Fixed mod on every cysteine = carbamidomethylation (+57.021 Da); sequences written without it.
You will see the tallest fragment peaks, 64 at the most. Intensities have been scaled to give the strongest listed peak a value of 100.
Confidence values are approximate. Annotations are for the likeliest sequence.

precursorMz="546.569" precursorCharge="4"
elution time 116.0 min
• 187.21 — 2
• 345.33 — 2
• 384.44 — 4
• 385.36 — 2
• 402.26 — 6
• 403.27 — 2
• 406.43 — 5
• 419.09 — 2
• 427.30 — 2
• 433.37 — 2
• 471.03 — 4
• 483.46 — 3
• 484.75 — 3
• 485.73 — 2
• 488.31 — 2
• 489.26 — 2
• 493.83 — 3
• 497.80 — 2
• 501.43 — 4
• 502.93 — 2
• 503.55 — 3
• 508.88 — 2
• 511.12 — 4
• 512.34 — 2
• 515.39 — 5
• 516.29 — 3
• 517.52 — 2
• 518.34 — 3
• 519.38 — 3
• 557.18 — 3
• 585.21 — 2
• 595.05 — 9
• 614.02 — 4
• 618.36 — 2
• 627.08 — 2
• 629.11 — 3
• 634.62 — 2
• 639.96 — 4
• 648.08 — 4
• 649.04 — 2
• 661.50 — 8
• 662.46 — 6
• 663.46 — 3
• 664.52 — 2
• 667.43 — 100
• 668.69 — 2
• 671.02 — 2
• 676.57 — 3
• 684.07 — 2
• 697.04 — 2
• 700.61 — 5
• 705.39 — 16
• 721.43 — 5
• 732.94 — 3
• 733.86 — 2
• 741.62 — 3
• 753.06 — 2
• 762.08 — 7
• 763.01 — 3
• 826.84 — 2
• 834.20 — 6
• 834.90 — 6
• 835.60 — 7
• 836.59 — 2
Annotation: 345.33 y3+, 402.26 y4+, 515.39 y5+, 705.39 b12++, 403.27 y4+ isotope
Best candidate: LNRNNLQLLSELLFLGTPK
Reliability: 0.99
Modifications: none
Molecular formula: C99H167N27O28
Calculated mass: 2182.2474 Da
Bonds covered: 4 of 18
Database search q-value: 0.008
Protein: Slit homolog 2 protein (SLIT2, A0A8V0Y6V4)
Location: 109-127
Precursor neutral mass: 2182.247 Da
Order taken from the database: L1-L12, L13-F14, T17-K19

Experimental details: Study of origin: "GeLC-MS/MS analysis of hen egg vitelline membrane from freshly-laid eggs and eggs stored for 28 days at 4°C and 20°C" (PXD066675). The material is from Gallus gallus. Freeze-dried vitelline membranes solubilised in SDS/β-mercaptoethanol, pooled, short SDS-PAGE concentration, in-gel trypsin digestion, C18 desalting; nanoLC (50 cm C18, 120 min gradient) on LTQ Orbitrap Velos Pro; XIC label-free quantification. Sample details: strain: Lohmann Tradition laying hens; material: egg vitelline membrane; time: 0 days (freshly laid); treatment: none (freshly laid). Digestion of the proteins employed trypsin. Acquired on LTQ Orbitrap Velos. Fragments were measured at unit resolution, so match them within 0.5 m/z.